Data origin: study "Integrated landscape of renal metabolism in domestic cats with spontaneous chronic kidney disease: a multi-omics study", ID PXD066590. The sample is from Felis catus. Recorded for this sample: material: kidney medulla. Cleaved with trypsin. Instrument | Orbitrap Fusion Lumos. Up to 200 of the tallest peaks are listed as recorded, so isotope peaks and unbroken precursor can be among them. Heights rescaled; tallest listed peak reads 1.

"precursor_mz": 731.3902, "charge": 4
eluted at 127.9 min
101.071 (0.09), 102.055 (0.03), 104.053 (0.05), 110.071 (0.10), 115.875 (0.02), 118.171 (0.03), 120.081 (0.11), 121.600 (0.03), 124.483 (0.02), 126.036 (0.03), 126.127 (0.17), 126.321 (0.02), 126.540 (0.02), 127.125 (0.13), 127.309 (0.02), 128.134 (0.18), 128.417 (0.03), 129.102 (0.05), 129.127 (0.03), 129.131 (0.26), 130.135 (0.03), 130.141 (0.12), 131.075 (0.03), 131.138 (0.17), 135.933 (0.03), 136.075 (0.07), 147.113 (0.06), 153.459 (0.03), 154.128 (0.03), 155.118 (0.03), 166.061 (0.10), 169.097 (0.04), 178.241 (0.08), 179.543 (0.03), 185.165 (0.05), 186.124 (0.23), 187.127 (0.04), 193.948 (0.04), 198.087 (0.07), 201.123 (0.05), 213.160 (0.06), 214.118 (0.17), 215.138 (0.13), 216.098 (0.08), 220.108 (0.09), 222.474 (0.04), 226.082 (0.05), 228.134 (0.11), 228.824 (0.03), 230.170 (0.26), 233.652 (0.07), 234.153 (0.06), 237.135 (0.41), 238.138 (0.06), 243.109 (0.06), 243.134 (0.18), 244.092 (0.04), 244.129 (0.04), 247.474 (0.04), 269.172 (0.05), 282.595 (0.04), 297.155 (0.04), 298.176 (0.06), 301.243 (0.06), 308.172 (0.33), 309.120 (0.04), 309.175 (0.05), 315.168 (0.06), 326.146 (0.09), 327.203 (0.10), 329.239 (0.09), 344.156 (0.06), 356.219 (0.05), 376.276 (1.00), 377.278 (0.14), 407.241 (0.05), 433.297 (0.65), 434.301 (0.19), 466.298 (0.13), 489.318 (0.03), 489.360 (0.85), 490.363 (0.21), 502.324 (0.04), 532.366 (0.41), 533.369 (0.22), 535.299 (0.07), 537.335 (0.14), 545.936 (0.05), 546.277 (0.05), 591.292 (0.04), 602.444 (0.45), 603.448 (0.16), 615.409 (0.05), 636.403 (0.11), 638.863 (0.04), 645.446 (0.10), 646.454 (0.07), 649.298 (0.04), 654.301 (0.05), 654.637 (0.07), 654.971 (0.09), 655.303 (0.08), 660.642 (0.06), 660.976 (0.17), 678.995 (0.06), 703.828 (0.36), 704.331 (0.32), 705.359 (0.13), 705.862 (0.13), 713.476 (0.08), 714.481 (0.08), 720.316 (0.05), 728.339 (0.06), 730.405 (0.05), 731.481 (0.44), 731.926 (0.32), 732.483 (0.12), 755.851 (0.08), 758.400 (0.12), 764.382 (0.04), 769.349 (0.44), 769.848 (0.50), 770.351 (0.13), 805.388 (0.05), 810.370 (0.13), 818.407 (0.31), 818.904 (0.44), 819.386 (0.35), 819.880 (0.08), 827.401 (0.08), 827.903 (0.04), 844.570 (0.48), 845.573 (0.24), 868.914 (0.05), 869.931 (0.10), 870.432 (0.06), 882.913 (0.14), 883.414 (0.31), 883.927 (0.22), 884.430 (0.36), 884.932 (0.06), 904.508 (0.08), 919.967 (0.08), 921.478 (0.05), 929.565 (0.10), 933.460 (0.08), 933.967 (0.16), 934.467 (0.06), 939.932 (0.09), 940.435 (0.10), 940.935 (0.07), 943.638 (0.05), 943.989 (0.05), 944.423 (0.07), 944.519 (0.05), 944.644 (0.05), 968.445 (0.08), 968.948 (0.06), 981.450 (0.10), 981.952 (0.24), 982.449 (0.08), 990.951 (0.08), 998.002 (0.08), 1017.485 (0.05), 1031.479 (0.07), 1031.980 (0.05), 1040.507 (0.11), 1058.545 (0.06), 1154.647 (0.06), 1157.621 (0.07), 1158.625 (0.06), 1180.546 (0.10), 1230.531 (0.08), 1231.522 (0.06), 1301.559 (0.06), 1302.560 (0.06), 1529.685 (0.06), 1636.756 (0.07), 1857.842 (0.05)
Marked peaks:
m/z 376.276: y1
m/z 489.360: y2
m/z 602.444: y3
m/z 844.570: y5
m/z 943.638: y6
m/z 237.135: b2
m/z 308.172: b3
m/z 407.241: b4
m/z 535.299: b5
m/z 1180.546: b10
m/z 703.828: b12++
m/z 769.349: b13++
m/z 1636.756: b14
m/z 882.913: b15++
m/z 939.932: b16++
m/z 660.642: b17+++
m/z 713.476: y4-H2O
m/z 981.450: b17-H2O++
m/z 981.952: b17-NH3++
m/z 1031.479: b18-NH3++
m/z 297.155: NTV-H2O internal
m/z 315.168: NTV internal
m/z 326.146: QNT-H2O internal
m/z 344.156: QNT internal
m/z 356.219: LEL internal
m/z 101.071: Imm-Q
m/z 102.055: Imm-E
m/z 104.053: Imm-M
m/z 110.071: Imm-H
m/z 230.170: intact tag
m/z 126.127: reporter
m/z 127.125: reporter
m/z 128.134: reporter
m/z 129.127: reporter
m/z 129.131: reporter
m/z 130.135: reporter
m/z 130.141: reporter
m/z 131.138: reporter
m/z 238.138: b2 M+1
m/z 309.175: b3 M+1
m/z 377.278: y1 M+1
m/z 490.363: y2 M+1
m/z 603.448: y3 M+1
m/z 704.331: b12++ M+1
m/z 769.848: b13++ M+1
m/z 770.351: b13++ M+2
m/z 845.573: y5 M+1
m/z 940.435: b16++ M+1
m/z 940.935: b16++ M+2
m/z 982.449: b17-NH3++ M+1
m/z 1031.980: b18-NH3++ M+1
Best match: VHAVQC[+57.0215]DVRDPEMVQNTVLELIK[+229.1629]
How sure: 0.99
Matched intensity: 44%
Bonds covered: 15 of 22
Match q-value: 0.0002
Protein's organism: Felis catus